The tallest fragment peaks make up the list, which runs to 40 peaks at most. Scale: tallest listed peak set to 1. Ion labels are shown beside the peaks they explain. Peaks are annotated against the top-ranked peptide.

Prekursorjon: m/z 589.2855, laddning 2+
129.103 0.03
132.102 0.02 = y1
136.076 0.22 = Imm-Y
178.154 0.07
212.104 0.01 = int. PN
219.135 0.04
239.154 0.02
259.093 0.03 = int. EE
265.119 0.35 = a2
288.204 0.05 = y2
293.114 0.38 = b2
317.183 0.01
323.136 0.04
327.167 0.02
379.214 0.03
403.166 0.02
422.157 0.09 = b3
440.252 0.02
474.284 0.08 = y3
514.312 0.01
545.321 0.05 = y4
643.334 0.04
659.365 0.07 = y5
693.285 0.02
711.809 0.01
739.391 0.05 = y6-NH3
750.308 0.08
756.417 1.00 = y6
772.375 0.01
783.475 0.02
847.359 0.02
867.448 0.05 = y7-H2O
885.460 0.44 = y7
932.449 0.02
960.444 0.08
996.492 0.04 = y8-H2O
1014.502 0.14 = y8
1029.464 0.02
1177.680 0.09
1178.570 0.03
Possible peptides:
- YEEPNAWRI 99%
Modified residues: none
Mass error: +0.1 ppm
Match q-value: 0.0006
Source protein: ATP-dependent RNA helicase DHX8 (DHX8, Q14562)
Location: 1205-1213
Order taken from the database: none

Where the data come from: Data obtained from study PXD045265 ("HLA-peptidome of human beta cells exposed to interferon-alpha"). The sample under study is from Homo sapiens. Sample details: strain: ECN90 beta-cell line; material: pancreatic beta cells; treatment: interferon-alpha; fraction: odd HPLC fractions pool. A protease was not used on the sample before the peptides were measured. Instrument = Q Exactive HF.